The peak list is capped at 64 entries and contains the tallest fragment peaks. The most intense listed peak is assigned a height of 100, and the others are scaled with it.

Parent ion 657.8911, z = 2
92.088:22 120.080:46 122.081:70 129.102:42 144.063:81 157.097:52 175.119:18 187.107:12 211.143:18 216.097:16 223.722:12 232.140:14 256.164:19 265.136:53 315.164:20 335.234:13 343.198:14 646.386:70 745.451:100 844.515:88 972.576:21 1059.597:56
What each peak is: 129.102 a2; 157.097 b2; 175.119 y1; 187.107 internal-VS; 216.097 internal-SQ; 232.140 y2; 256.164 b3; 315.164 internal-VSQ; 343.198 b4; 646.386 y6; 745.451 y7; 844.515 y8; 972.576 y9; 1059.597 y10
Putative IDs:
1. GVVSQVVSTILGR (0.99)
Mass error: +0.7 ppm
Share of listed intensity explained: 63%
Backbone bonds with an ion: 8 of 12

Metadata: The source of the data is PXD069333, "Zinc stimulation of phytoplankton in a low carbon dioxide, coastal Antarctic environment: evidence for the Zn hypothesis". Sample details: organism: marine phytoplankton community (marine metagenome); material: seawater particulate biomass on GFF filter; setting: coastal Antarctic surface ocean, shipboard incubation; treatment: iron + zinc. Digest: trypsin. Instrument: Orbitrap Fusion.